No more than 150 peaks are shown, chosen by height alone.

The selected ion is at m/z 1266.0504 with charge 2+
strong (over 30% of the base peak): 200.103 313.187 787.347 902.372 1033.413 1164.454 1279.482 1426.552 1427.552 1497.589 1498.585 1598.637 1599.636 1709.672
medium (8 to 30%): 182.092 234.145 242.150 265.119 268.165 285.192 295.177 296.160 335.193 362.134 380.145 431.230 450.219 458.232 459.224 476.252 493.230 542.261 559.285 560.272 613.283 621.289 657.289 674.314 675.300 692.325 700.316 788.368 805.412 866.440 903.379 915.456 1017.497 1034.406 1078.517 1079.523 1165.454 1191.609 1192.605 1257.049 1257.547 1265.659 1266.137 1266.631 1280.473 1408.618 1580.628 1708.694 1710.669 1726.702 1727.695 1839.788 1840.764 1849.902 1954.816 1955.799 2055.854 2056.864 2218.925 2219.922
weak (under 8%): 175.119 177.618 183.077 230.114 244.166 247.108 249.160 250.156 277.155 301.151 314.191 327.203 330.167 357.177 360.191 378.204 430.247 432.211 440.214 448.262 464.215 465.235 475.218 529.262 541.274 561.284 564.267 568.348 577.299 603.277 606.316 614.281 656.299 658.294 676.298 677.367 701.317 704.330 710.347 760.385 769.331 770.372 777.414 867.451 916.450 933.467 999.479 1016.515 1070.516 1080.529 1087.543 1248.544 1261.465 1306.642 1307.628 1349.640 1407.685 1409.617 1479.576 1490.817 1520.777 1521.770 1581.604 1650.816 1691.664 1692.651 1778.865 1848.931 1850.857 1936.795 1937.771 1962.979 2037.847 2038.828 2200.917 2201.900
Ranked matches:
1. QAIYTDLQTAFDMMDSSYDTSK, very strong
PTMs: none; Chemical formula: C108H163N25O41S2; Calculated mass: 2530.0880 Da; Explained intensity: 76%; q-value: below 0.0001
What each peak is: b2-H2O 182.09; b2-NH3 183.08; b2 200.10; int(QT) 230.11; y2 234.15; int(LQ) 242.15; int(YT-H2O) 247.11; int(IY-CO) 249.16; int(YT) 265.12; int(IY) 277.16; a3 285.19; b3-H2O 295.18; b3-NH3 296.16; int(QTA) 301.15; b3 313.19; b3 isotope 314.19; int(TDL) 330.17; y3 335.19; int(DLQ) 357.18; int(IYT-H2O) 360.19; int(YTD-H2O) 362.13; int(IYT) 378.20; int(YTD) 380.15; y4-H2O 432.21; y4 450.22; b4-NH3 459.22; b4 476.25; int(IYTD) 493.23; b5-H2O 559.29; b5-NH3 560.27; b5 577.30; y5 613.28; y5 isotope 614.28; b6-H2O 674.31; b6-NH3 675.30; b6-NH3 isotope 676.30; b6 692.33; y6 700.32; y6 isotope 701.32; y7-H2O 769.33; a7 777.41; y7 787.35; b7 805.41; y8 902.37; y8 isotope 903.38; b8-H2O 915.46; b8 933.47; b9-H2O 1016.52; b9-NH3 1017.50; y9 1033.41; b10-H2O 1087.54; y10 1164.45; y10 isotope 1165.45; parent-H2O++ 1257.05; parent-H2O++ isotope 1257.55; y11-H2O 1261.47; y11 1279.48; b12-H2O 1349.64; y12 1426.55; y12 isotope 1427.55; y13-H2O 1479.58; y13 1497.59; y13 isotope 1498.59; y14-H2O 1580.63; y14-NH3 1581.60; y14 1598.64; y14 isotope 1599.64; y15-H2O 1708.69; y15-NH3 1709.67; y15-NH3 isotope 1710.67; y15 1726.70; y15 isotope 1727.70; y16 1839.79; y17-H2O 1936.80; y17-NH3 1937.77; y17 1954.82; y18-H2O 2037.85; y18 2055.85; y18 isotope 2056.86; y19-H2O 2200.92; y19 2218.93; y19 isotope 2219.92

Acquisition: Sample source (organism): Maribacter sp. MAR_2009_72. Recorded for this sample: strain: MAR_2009_72 (DSM 29384); material: cells; medium: HaHa_100V with 0.3 g/L casamino acids; treatment: galactose; dose: 2 g/L; time: harvest at OD600 0.25. Proteins were proteolysed with trypsin. The instrument in this experiment was Q Exactive HF; ions were fragmented by HCD.